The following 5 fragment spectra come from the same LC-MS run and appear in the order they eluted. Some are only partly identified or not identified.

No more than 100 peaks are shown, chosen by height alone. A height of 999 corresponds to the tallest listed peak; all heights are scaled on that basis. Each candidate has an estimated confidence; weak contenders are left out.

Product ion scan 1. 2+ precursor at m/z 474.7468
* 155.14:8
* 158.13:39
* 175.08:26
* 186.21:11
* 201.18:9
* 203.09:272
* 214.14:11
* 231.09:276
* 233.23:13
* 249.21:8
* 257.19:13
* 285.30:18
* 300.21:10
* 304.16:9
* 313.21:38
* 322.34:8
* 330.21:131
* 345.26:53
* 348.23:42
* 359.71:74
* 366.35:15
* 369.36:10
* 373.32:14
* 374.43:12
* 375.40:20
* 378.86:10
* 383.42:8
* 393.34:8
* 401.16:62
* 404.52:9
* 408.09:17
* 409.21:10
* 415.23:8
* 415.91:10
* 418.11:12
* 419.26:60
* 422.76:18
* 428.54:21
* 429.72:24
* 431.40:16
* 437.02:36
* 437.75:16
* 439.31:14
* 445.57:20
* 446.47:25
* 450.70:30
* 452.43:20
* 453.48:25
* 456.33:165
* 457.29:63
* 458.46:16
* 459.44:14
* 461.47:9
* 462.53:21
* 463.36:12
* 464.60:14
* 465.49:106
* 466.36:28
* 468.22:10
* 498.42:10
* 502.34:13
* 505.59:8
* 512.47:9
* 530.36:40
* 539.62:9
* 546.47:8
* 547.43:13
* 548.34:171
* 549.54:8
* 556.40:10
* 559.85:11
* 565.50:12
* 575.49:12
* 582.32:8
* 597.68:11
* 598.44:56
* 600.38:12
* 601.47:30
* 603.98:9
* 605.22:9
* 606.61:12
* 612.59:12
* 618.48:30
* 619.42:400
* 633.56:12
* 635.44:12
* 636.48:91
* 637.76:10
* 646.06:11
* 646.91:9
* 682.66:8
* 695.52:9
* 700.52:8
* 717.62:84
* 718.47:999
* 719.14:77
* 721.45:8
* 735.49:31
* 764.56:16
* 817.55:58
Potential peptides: {"MVVAEAYR(+10)": 0.99}
Interpreted peaks:
- 718.47: y6
- 619.42: y5
- 231.09: b2
- 203.09: a2
- 548.34: y4
- 330.21: b3
- 359.71: y6++
- 419.26: y3
- 817.55: y7
- 348.23: y2

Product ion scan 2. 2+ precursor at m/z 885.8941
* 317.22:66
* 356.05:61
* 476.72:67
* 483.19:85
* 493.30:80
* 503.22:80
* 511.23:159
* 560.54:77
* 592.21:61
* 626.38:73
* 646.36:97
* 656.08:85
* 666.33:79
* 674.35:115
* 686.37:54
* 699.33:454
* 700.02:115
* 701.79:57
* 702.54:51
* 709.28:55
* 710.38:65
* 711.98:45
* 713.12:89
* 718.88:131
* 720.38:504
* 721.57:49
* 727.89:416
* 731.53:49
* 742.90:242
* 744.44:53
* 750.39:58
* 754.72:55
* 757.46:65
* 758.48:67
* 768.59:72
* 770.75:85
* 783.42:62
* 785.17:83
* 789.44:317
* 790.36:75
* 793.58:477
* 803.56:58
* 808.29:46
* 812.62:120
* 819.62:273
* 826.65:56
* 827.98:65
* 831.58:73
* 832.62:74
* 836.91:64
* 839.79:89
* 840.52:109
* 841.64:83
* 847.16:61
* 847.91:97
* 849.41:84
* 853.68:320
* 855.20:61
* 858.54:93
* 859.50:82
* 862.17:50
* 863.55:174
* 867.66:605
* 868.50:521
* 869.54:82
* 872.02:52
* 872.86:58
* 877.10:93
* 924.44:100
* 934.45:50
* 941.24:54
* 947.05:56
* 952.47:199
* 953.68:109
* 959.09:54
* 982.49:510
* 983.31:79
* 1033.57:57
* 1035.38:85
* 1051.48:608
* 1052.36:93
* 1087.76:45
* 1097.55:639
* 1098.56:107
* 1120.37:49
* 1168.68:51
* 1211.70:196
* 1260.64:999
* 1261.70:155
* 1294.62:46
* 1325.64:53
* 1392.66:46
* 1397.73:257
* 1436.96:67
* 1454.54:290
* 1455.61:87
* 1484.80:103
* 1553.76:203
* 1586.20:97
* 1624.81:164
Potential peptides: {"(cam)-GATSHYDYVC(cam)NEVAK": 0.65}
Interpreted peaks:
- 1260.64: y10
- 1097.55: y9
- 1051.48: b9
- 982.49: y8
- 720.38: y6
- 793.58: y13++
- 699.33: y11++
- 727.89: b12++
- 789.44: b7
- 1454.54: b12
- 819.62: y7
- 1397.73: y11
- 742.90: y12++
- 1553.76: b13
- 952.47: b8
- 1211.70: b10
- 1624.81: b14
- 511.23: b5
- 1261.70: y10 isotope
- 674.35: b6
- 1098.56: y9 isotope
- 1484.80: y12
- 924.44: a8
- 646.36: a6
- 877.10: precursor-H2O++
- 1052.36: b9 isotope
- 1455.61: b12 isotope
- 493.30: b5-H2O
- 983.31: y8 isotope
- 790.36: b7 isotope
- 317.22: y3
- 1033.57: b9-H2O
- 1325.64: b11
- 934.45: b8-H2O
- 721.57: y6 isotope

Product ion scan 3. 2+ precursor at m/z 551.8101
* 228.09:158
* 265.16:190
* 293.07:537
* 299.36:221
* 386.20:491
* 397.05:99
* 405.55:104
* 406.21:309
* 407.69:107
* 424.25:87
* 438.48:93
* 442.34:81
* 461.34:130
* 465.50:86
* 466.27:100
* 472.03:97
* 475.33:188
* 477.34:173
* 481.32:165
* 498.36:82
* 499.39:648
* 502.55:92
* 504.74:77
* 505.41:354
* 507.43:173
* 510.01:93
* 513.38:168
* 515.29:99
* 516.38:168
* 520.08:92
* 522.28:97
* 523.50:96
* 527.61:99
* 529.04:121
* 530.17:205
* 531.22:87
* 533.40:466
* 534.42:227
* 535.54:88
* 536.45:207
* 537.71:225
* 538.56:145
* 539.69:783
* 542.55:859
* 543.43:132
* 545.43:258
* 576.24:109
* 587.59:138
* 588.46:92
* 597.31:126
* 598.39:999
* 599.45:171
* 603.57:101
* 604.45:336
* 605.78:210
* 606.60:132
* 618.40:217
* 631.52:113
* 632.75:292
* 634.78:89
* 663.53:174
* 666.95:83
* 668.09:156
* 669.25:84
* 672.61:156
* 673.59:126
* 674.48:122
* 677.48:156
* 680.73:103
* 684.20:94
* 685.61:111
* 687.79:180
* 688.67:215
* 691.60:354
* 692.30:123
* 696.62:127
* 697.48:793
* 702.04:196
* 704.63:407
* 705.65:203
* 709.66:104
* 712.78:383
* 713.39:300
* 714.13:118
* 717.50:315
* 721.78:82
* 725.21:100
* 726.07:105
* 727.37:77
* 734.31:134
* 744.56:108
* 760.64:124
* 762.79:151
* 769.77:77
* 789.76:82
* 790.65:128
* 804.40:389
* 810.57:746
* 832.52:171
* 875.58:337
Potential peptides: {"YEIVVLSNR(+10)": 0.99}
Interpreted peaks:
- 598.39: y5
- 542.55: precursor-H2O++
- 697.48: y6
- 810.57: y7
- 499.39: y4
- 293.07: b2
- 386.20: y3
- 804.40: b7
- 505.41: b4
- 604.45: b5
- 717.50: b6
- 406.21: b3
- 299.36: y2
- 265.16: a2
- 599.45: y5 isotope

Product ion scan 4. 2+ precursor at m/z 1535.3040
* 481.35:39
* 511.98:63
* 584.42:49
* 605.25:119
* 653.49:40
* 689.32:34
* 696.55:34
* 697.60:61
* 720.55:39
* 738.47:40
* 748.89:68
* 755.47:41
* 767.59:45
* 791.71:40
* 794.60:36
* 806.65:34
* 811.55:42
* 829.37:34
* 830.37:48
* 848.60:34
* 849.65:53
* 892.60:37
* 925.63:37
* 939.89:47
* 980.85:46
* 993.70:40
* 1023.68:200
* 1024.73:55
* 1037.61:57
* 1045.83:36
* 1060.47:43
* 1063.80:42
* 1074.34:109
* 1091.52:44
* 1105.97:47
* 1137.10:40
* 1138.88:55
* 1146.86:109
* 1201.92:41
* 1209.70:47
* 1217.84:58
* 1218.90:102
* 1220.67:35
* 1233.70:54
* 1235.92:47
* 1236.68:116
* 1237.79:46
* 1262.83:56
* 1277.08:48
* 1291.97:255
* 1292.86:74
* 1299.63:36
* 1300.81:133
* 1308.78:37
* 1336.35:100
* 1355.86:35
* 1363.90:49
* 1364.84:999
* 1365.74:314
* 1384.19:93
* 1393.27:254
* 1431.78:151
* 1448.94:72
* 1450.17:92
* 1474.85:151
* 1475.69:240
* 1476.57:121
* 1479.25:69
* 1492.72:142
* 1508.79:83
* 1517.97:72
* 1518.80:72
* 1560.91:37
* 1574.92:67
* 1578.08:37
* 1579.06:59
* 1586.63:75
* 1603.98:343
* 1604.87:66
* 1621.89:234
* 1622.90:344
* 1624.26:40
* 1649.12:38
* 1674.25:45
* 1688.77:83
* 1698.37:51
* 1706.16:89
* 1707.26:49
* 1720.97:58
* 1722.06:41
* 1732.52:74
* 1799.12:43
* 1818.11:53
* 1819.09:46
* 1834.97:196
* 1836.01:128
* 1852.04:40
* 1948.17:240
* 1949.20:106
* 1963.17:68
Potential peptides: {"LGDLAPTLLDLLNVEQPEDMTGESLIK(+8)H": 0.99}
Interpreted peaks:
- 1364.84: y12
- 1365.74: y12 isotope
- 1291.97: y23-H2O++
- 1475.69: y13-NH3
- 1948.17: y17
- 1621.89: y14
- 1023.68: y9
- 1834.97: y16
- 1431.78: b14-NH3
- 1474.85: y13-H2O
- 1492.72: y13
- 1300.81: y23++
- 1836.01: y16 isotope
- 1476.57: y13-NH3 isotope
- 605.25: y5
- 1949.20: y17 isotope
- 1336.35: y24++
- 1450.17: y26++
- 1706.16: b16
- 1448.94: b14
- 1217.84: b12-H2O
- 1720.97: y15
- 1024.73: y9 isotope
- 1707.26: b16 isotope
- 1235.92: b12
- 811.55: y14++
- 1201.92: y21++
- 1722.06: y15 isotope
- 791.71: y7
- 1560.91: b15-NH3
- 1578.08: b15
- 892.60: y8

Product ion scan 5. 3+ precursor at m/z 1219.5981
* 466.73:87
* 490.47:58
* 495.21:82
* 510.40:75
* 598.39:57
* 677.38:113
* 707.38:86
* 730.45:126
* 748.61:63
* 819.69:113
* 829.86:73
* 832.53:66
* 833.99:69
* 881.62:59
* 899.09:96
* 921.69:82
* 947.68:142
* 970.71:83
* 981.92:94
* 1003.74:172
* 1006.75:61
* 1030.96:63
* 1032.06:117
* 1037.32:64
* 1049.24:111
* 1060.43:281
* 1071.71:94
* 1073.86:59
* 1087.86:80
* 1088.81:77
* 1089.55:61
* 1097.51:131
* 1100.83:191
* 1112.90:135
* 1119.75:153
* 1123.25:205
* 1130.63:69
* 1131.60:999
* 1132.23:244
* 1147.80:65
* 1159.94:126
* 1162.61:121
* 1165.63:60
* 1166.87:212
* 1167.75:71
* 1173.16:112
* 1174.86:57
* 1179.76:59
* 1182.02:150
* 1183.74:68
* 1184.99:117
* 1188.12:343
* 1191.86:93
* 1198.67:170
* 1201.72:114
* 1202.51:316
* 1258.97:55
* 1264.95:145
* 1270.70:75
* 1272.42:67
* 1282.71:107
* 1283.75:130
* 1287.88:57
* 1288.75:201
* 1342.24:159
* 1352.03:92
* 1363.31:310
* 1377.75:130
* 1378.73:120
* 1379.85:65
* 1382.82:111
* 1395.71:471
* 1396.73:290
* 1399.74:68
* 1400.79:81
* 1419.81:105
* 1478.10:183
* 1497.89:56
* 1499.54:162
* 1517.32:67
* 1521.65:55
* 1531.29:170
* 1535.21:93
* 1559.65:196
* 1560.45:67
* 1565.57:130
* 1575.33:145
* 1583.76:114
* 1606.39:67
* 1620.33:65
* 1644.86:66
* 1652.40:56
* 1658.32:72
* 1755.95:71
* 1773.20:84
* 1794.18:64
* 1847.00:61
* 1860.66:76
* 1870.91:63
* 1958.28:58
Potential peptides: {"NFGQGMSGGIAYVIPSDVEAFVENNQLDTLSFTK(+8)": 0.90}
Interpreted peaks:
- 1131.60: y20++
- 1395.71: b14
- 1188.12: y21++
- 1363.31: b26++
- 1396.73: b14 isotope
- 1060.43: y9
- 1288.75: y11
- 1575.33: b30-H2O++
- 1377.75: b14-H2O
- 1378.73: b14-H2O isotope
- 1184.99: b23++
- 819.69: y7
- 1282.71: b13
- 1419.81: b27++
- 981.92: y17++
- 1400.79: y12-NH3
- 1270.70: y11-H2O
- 1399.74: y12-H2O
- 1183.74: b12
- 832.53: y14++
- 1847.00: y16-NH3
- 1165.63: b12-H2O
- 490.47: y4

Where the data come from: Sample source (organism): Staphylococcus aureus subsp. aureus str. Newman. Peptides were generated by digestion with trypsin. The method of fragmentation was CID. Fragment tolerance: 0.5 m/z.